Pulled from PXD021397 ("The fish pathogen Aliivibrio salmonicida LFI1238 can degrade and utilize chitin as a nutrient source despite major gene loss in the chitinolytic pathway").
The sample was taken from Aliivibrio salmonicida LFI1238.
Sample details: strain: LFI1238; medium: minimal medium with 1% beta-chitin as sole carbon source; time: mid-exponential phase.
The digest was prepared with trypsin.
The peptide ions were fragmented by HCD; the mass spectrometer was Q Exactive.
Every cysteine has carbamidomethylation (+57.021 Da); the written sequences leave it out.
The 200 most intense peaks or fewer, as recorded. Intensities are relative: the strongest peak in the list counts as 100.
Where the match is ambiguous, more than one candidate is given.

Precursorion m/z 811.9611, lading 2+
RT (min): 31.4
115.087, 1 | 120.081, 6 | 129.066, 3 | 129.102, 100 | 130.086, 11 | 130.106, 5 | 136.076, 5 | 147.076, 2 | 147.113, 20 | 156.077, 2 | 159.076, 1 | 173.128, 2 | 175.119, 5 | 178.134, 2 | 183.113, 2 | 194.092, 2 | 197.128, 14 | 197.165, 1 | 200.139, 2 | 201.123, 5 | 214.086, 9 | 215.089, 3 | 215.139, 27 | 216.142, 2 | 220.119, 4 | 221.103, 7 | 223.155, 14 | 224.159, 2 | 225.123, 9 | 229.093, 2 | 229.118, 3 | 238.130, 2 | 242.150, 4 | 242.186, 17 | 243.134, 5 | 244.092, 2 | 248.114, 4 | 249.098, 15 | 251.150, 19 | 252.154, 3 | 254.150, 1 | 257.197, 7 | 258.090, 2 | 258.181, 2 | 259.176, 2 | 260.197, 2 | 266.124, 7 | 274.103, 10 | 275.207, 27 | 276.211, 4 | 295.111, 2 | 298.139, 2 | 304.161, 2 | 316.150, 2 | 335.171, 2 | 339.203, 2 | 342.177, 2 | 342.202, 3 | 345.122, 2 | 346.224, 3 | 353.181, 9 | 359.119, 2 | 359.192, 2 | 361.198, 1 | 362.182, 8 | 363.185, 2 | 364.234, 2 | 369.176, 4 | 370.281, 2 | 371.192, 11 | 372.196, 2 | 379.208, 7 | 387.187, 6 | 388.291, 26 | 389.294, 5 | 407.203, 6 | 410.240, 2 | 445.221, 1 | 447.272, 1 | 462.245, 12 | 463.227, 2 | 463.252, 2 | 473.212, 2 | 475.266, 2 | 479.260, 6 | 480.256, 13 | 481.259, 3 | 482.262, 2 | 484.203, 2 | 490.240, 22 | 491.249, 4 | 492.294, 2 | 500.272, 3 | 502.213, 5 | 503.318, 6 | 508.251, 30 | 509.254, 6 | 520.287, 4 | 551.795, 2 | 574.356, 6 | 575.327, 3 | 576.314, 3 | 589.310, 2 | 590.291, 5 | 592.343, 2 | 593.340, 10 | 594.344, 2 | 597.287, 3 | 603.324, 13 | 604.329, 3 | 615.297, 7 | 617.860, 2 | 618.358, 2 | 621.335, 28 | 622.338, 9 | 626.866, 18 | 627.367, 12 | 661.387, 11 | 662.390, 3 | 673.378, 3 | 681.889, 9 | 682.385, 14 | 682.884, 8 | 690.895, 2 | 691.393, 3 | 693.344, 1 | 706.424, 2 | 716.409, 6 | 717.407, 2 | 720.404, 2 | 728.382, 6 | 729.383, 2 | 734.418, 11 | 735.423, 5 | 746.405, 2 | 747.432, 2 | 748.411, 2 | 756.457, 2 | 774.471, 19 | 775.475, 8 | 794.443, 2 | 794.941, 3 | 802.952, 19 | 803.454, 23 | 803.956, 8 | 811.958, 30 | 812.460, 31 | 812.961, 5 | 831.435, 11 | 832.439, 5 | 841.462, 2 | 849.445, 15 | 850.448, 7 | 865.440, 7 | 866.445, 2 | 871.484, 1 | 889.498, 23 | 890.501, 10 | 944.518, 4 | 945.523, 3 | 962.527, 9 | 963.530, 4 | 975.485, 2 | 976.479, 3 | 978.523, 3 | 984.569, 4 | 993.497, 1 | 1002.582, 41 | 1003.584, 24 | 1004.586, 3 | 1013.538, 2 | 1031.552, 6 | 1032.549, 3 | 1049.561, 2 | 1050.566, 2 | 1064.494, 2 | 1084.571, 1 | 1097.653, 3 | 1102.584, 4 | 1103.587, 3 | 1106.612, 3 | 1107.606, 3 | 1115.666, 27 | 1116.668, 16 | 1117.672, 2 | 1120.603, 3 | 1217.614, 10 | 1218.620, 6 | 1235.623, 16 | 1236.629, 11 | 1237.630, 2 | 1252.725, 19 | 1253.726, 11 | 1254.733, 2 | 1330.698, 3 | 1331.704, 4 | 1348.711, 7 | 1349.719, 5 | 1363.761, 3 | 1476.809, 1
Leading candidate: EIQHLLDLSADLKK, probability 99%
Calculated monoisotopic mass: 1621.9039 Da; Share of listed intensity explained: 82%; Bond coverage: 13 of 13; Protein match: Ornithine carbamoyltransferase (argI, B6EMS6); Position in protein: 20-33; Species: Aliivibrio salmonicida; Stretches of unproven order: none
Annotated peaks: 147.113 y1+, 275.207 y2+, 388.291 y3+, 503.318 y4+, 574.356 y5+, 661.387 y6+, 774.471 y7+, 889.498 y8+, 1002.582 y9+, 1115.666 y10+, 1252.725 y11+, 626.866 y11++, 690.895 y12++, 747.432 y13++, 243.134 b2+, 371.192 b3+, 508.251 b4+, 621.335 b5+, 734.418 b6+, 849.445 b7+, 962.527 b8+, 1049.561 b9+, 1120.603 b10+, 1235.623 b11+, 1348.711 b12+, 1476.809 b13+, 129.102 y1-H2O+, 130.086 y1-NH3+, 257.197 y2-H2O+, 258.181 y2-NH3+, 370.281 y3-H2O+, 756.457 y7-H2O+, 871.484 y8-H2O+, 984.569 y9-H2O+, 1097.653 y10-H2O+, 617.860 y11-H2O++, 618.358 y11-NH3++, 1363.761 y12-NH3+, 681.889 y12-H2O++, 682.385 y12-NH3++, 225.123 b2-H2O+, 353.181 b3-H2O+, 490.240 b4-H2O+, 603.324 b5-H2O+, 716.409 b6-H2O+, 831.435 b7-H2O+, 944.518 b8-H2O+, 1031.552 b9-H2O+, 1102.584 b10-H2O+, 551.795 b10-H2O++, 1217.614 b11-H2O+, 1330.698 b12-H2O+, 215.139 a2+, 480.256 a4+, 593.340 a5+, 706.424 a6+, 802.952 prec-H2O++, 811.958 prec++, 159.076 SA internal, 173.128 LS-CO internal, 183.113 LS-H2O internal, 201.123 LS internal, 223.155 HL-CO internal, 229.118 LD internal, 238.130 QH-CO internal, 242.150 IQ internal, 242.186 LK internal, 251.150 HL internal, 266.124 QH internal, 274.103 SAD internal, 298.139 DLS-H2O internal, 316.150 DLS internal, 342.202 LLD internal, 364.234 HLL internal, 379.208 IQH internal, 387.187 DLSA internal, 479.260 HLLD internal, 492.294 IQHL internal, 130.106 y1-H2O+ M+1, 216.142 a2+ M+1, 224.159 HL-CO internal M+1, 252.154 HL internal M+1, 276.211 y2+ M+1, 372.196 b3+ M+1, 389.294 y3+ M+1, 481.259 a4+ M+1, 482.262 a4+ M+2, 509.254 b4+ M+1, 594.344 a5+ M+1, 604.329 b5-H2O+ M+1, 622.338 b5+ M+1, 627.367 y11++ M+1, 662.390 y6+ M+1, 682.884 y12-NH3++ M+1, 691.393 y12++ M+1, 717.407 b6-H2O+ M+1, 735.423 b6+ M+1, 775.475 y7+ M+1, 803.454 prec-H2O++ M+1, 803.956 prec-H2O++ M+2, 812.460 prec++ M+1, 812.961 prec++ M+2, 832.439 b7-H2O+ M+1, 850.448 b7+ M+1, 890.501 y8+ M+1, 945.523 b8-H2O+ M+1, 963.530 b8+ M+1, 1003.584 y9+ M+1, 1004.586 y9+ M+2, 1032.549 b9-H2O+ M+1, 1103.587 b10-H2O+ M+1, 1116.668 y10+ M+1, 1117.672 y10+ M+2, 1218.620 b11-H2O+ M+1, 1236.629 b11+ M+1, 1237.630 b11+ M+2, 1253.726 y11+ M+1, 1254.733 y11+ M+2, 1331.704 b12-H2O+ M+1, 1349.719 b12+ M+1